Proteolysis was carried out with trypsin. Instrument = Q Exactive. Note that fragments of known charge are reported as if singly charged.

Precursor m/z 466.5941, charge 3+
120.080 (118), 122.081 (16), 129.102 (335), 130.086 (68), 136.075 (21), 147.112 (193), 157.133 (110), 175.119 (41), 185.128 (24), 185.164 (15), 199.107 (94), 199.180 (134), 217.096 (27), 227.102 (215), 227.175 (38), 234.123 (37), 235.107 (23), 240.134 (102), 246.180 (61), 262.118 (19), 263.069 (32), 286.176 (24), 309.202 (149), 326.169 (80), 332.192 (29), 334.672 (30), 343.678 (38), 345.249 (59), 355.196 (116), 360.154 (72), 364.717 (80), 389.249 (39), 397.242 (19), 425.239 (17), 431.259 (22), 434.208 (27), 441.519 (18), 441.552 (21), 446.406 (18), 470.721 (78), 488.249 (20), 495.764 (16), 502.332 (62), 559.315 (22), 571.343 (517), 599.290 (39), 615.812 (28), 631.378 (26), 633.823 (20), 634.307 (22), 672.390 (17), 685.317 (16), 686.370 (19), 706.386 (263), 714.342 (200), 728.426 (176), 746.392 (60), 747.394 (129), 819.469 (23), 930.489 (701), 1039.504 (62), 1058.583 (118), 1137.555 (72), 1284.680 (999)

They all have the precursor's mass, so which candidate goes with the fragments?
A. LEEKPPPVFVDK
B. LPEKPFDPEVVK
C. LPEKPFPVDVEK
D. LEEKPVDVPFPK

Candidate B. Match counts for b and y ions: 2 for A, 9 for B, 5 for C and 2 for D.

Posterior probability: 99%
Fragment assignments:
  120.080 imm. F
  129.102 y1-H2O
  130.086 y1-NH3
  147.112 y1
  199.107 int(PE-CO)
  227.102 int(PE)
  246.180 y2
  286.176 y5++
  326.169 int(PEV)
  345.249 y3
  355.196 int(PEK)
  360.154 int(PFD)
  425.239 int(PEVV)
  488.249 int(KPFD)
  571.343 y5
  685.317 int(PFDPEV)
  686.370 y6
  714.342 int(PEKPFD)
  930.489 y8
  1058.583 y9
  1284.680 y11